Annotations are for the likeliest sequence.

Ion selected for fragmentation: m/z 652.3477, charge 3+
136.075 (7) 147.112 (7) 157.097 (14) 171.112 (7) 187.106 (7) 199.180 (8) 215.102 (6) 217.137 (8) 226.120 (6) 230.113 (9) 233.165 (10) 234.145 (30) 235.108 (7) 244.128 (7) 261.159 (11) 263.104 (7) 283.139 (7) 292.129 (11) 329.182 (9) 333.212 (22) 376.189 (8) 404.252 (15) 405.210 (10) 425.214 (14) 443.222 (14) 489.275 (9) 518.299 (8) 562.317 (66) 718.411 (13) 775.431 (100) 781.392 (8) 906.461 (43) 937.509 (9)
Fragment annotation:
* 147.11 = y1 +K
* 234.15 = y2 +S
* 333.21 = y3 +V
* 404.25 = y4 +A
* 562.32 = y6 +SA
* 718.41 = y8 +GV
* 775.43 = y9 +G
* 906.46 = y10 +M
* 157.10 = b2 +GV
* 244.13 = b3 +S
* 226.12 = b3-H2O
* 283.14 = b4-H2O
* 171.11 = AV internal
* 187.11 = VS internal
* 230.11 = SAA internal
* 233.17 = FL-CO internal
* 235.11 = DF-CO internal
* 261.16 = FL internal
* 263.10 = DF internal
* 292.13 = SGF internal
* 329.18 = VSAA internal
* 376.19 = LDF internal
* 405.21 = SGFL internal
Peptide call: GVSGFLLDFLMGGVSAAVSK
Estimated confidence: very high
Modifications: none
Elemental formula: C89H143N21O26S
Theoretical neutral mass: 1954.0234 Da
Precursor mass error: -1.1 ppm
Share of listed intensity explained: 82%
Bond coverage: 10 of 19
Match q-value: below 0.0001
Stretches of unproven order: G1-V2, G4-L10, G13-V14, S15-A16

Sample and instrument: Sample origin: Glycine max. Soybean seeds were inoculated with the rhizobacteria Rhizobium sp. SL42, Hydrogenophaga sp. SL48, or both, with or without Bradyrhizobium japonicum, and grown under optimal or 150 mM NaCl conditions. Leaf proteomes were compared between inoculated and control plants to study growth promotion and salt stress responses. Experimental condition: material: leaf; setting: growth chamber, vermiculite; time: 28 days after planting. Digestion was done with trypsin. Acquired on Q Exactive HF.